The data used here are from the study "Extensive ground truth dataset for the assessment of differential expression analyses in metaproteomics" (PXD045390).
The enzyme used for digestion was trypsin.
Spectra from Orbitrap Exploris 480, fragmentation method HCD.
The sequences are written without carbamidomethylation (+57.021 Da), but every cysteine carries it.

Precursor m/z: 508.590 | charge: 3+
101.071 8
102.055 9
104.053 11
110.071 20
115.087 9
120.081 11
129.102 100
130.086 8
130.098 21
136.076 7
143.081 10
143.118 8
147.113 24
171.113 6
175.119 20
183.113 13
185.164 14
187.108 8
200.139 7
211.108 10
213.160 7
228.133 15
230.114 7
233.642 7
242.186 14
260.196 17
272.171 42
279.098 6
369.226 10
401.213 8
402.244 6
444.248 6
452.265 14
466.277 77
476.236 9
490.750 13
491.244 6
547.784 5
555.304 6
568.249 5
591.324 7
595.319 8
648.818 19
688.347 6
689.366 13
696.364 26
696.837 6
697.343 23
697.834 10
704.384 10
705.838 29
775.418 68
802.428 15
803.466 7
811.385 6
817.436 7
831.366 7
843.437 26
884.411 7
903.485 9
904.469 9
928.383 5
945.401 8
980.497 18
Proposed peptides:
* INSTQHFTEPPPR - 99%
Elemental formula: C67H102N20O21
Monoisotopic mass: 1522.7528 Da
Share of listed intensity explained: 40%
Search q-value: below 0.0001
Precursor neutral mass: 1522.748 Da
Fragment matches: 101.071 imm(Q); 102.055 imm(E); 110.071 imm(H); 120.081 imm(F); 175.119 y(1); 200.139 a(2); 211.108 b(2)-NH3; 228.133 b(2); 233.642 y(4)++; 272.171 y(2); 369.226 y(3); 466.277 y(4); 490.750 y(8)++; 595.319 y(5); 648.818 y(11)++; 696.364 y(6); 696.837 y(12)-H2O++; 705.838 y(12)++; 843.437 y(7); 980.497 y(8)